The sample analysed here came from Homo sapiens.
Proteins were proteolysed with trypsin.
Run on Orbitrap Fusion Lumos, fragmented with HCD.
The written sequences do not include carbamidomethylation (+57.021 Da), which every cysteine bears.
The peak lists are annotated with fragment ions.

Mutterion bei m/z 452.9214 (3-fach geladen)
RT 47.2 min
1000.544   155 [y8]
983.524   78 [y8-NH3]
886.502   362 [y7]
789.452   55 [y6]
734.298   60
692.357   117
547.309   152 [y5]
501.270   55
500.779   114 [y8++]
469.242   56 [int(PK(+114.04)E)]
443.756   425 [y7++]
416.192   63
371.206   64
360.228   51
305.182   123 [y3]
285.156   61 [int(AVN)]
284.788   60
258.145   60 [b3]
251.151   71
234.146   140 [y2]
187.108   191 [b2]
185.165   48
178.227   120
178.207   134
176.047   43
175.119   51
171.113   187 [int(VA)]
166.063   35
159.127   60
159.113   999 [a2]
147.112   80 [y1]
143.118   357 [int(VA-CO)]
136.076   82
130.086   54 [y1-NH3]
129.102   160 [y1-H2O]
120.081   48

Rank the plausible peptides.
{"SVAVNPK(+114.04)EIASK": "very strong"}

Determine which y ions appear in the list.
y1, y2, y3, y5, y6, y7 and y8.

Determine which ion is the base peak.
The peak at m/z 159.113 is assigned to a2, which represents the first 2 residues (SV), charge 1+, minus CO.

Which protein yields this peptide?
Structural maintenance of chromosomes protein 4 (SMC4, Q9NTJ3), residues 1274 to 1285.